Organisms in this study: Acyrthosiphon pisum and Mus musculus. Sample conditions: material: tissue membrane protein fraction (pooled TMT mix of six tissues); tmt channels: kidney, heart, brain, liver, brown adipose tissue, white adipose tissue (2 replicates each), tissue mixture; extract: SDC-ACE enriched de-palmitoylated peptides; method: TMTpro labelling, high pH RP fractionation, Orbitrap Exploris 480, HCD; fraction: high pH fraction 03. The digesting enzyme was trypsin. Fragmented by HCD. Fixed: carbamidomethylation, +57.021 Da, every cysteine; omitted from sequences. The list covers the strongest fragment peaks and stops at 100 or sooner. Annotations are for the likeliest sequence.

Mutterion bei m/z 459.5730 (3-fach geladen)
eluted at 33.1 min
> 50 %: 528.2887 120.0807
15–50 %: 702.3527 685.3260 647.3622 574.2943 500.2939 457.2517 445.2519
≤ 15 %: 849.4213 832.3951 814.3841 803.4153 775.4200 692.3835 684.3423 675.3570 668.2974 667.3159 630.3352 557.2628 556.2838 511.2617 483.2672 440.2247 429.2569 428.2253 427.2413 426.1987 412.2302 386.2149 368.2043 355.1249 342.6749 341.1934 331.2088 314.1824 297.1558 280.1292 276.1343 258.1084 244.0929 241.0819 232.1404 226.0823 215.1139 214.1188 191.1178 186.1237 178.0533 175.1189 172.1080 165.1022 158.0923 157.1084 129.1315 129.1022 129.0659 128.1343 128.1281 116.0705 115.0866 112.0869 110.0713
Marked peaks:
120.0807 imm F
528.2887 b_6+
500.2939 a_6+
574.2943 y_5+
457.2517 b_5+
685.3260 y_6-NH3+
702.3527 y_6+
647.3622 a_7+
445.2519 y_4+
675.3570 b_7+
429.2569 a_5+
232.1404 y_2+
175.1189 y_1+
386.2149 b_4+
331.2088 y_3+
849.4213 y_7+
556.2838 y_5-H2O+
158.0923 y_1-NH3+
342.6749 y_6-H2O++
428.2253 y_4-NH3+
215.1139 y_2-NH3+
276.1343 internal FQ
244.0929 internal EN
684.3423 y_6-H2O+
186.1237 internal NV-CO
803.4153 b_8+
368.2043 b_4-H2O+
775.4200 a_8+
112.0869 imm R-NH3
314.1824 y_3-NH3+
557.2628 y_5-NH3+
511.2617 b_6-NH3+
157.1084 y_1-H2O+
440.2247 b_5-NH3+
258.1084 internal QE
214.1188 internal NV
226.0823 internal EN-H2O
832.3951 y_7-NH3+
427.2413 y_4-H2O+
Likeliest peptide: RAASAAFQENVGR, 99%
Calculated mass: 1375.6957 Da | Error: +1.1 ppm | Matched intensity: 91% | Cleavages seen: 9 of 12 | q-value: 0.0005 | Precursor neutral mass: 1375.697 Da